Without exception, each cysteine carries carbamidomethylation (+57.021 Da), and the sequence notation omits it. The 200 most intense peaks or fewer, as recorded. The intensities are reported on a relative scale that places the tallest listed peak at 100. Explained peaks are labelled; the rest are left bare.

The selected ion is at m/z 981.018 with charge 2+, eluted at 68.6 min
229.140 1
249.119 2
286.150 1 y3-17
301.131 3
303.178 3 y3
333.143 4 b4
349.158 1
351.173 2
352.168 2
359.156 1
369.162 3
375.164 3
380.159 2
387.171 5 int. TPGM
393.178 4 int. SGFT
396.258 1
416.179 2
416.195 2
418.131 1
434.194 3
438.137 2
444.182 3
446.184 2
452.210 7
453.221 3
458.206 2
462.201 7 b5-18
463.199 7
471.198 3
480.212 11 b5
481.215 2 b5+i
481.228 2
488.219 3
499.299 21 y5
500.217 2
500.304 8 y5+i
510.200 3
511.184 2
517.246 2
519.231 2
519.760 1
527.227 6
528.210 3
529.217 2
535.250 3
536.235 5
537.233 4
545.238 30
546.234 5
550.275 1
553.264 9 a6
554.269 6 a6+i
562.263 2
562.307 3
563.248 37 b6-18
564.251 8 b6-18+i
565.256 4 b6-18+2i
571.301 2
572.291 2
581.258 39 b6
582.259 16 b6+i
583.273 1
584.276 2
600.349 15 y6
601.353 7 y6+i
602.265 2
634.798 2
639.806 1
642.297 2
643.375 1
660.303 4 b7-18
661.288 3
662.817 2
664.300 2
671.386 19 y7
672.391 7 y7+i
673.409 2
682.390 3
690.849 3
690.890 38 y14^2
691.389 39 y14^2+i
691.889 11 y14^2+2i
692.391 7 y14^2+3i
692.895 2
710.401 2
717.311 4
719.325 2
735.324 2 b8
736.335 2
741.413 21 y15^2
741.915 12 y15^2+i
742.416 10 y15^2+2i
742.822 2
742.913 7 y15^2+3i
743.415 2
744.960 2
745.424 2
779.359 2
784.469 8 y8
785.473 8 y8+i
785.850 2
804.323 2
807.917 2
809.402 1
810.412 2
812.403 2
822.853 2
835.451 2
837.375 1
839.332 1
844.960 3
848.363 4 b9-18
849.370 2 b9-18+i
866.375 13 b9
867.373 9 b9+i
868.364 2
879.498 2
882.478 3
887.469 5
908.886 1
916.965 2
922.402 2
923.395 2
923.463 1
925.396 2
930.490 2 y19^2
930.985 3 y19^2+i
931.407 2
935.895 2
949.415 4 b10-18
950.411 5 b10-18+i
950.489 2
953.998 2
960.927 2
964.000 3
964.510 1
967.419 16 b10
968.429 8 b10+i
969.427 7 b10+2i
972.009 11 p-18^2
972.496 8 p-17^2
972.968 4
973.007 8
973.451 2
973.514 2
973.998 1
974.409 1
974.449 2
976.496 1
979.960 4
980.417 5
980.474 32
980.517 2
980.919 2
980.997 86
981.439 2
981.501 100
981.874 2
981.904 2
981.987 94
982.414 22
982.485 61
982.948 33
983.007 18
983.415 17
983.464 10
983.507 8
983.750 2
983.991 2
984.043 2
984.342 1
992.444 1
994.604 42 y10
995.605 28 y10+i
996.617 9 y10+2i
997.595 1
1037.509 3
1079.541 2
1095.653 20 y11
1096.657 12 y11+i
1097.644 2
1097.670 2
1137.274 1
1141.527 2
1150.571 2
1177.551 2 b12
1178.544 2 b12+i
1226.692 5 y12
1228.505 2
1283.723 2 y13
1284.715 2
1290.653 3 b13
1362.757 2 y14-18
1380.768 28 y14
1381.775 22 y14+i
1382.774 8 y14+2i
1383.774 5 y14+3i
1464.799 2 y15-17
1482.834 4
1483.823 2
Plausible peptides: {"TSSGFTPGMTPIIATPVGAR": "99%"}
Modified residues: none; Elemental formula: C86H141N23O27S; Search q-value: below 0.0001; Measured neutral mass: 1960.021 Da; Stretches of unproven order: S2-G4, P11-I12, P16-V17, G18-R20

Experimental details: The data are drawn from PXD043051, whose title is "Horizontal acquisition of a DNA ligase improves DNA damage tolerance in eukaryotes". Species sampled: Adineta vaga. Experimental condition: material: whole animal soluble protein extract. Proteolysis was carried out with trypsin. Acquisition instrument: timsTOF Pro.